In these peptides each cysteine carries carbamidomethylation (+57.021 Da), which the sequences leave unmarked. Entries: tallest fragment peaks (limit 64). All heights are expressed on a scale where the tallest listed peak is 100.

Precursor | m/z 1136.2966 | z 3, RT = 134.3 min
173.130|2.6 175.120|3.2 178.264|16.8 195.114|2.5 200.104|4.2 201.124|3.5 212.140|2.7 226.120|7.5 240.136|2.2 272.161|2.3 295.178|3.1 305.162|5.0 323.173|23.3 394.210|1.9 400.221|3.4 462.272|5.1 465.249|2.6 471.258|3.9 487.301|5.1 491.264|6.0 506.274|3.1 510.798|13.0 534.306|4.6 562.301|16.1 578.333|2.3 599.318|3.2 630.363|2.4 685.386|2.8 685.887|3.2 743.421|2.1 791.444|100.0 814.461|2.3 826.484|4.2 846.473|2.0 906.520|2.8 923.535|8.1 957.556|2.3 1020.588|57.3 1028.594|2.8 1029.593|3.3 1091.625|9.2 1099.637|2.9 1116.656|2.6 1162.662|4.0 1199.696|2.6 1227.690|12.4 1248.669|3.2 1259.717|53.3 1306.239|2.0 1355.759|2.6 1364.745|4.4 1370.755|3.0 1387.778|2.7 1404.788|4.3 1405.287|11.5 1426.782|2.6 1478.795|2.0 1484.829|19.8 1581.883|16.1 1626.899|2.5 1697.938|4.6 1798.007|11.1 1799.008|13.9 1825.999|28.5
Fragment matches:
- y16++, 791.44
- y10, 1020.59
- y13, 1259.72
- b18, 1826.00
- int QPP, 323.17
- y15, 1484.83
- y16, 1581.88
- int PPQPAA, 562.30
- a18 13C, 1799.01
- y10++, 510.80
- y28++ 13C, 1405.29
- a18, 1798.01
- y11, 1091.63
- y9, 923.54
- int QP, 226.12
- int PPQPA, 491.26
- y9++, 462.27
- y5, 487.30
- b17, 1697.94
- y28++, 1404.79
- y8, 826.48
- int AQ, 200.10
- y12, 1162.66
- b5, 471.26
- b2, 201.12
- b4, 400.22
- y1, 175.12
- y14-H2O++ 13C, 685.89
- b12, 1248.67
- b6, 599.32
- y14-NH3, 1370.76
- y14-H2O++, 685.39
- y14, 1387.78
- int PQPAA, 465.25
- a2, 173.13
- b16, 1626.90
- int PP, 195.11
- y13++, 630.36
- b3, 272.16
- int PPIAAQ, 578.33
- int PAA, 240.14
- y17-H2O++, 846.47
- int AQPP, 394.21
Match: SLAQAQPTPRPTPPIAAQPPQPAAPPPIEAAGLR - almost certain, 99%
Calculated mass: 3405.8521 Da
Share of listed intensity explained: 85%
Protein: Hypothetical conserved protein (RHE_CH02340, Q2K7R6)
Observed mass: 3405.868 Da

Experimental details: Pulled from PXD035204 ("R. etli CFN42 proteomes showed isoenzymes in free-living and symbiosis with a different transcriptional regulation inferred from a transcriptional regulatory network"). Derived from Rhizobium etli CFN 42. Recorded for this sample: strain: CFN42; material: bacteroids from root nodules; setting: symbiosis with Phaseolus vulgaris; time: 18 days post-inoculation. The digest was prepared with trypsin. Mass spectrometer: LTQ. Fragmentation method: HCD.